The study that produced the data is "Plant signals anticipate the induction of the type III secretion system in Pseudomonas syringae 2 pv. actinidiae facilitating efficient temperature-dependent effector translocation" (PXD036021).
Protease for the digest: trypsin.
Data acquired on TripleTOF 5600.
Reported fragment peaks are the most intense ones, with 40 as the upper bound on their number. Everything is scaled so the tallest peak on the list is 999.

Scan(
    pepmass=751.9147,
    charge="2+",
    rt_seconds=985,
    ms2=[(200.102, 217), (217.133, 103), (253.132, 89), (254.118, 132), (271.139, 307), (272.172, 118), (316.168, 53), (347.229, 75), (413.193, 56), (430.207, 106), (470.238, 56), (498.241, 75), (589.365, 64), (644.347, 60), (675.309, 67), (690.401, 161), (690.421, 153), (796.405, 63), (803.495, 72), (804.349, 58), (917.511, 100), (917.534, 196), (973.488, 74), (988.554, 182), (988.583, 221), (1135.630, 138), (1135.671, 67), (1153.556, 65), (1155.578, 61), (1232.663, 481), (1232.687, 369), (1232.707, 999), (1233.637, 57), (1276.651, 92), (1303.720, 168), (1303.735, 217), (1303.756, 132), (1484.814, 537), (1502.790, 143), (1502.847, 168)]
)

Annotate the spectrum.
347.229: y3 +SLK, 690.401: y6 +TLE, 803.495: y7 +I, 917.534: y8 +N, 988.554: y9 +A, 1135.630: y10 +F, 1232.687: y11 +P, 1303.720: y12 +A, 200.102: b2 +QA, 271.139: b3 +A, 253.132: b3-H2O, 498.241: b5-NH3, 796.405: b8-NH3, 430.207: internal PFAN

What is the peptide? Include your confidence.
1. QAAPFANITLESLK	0.99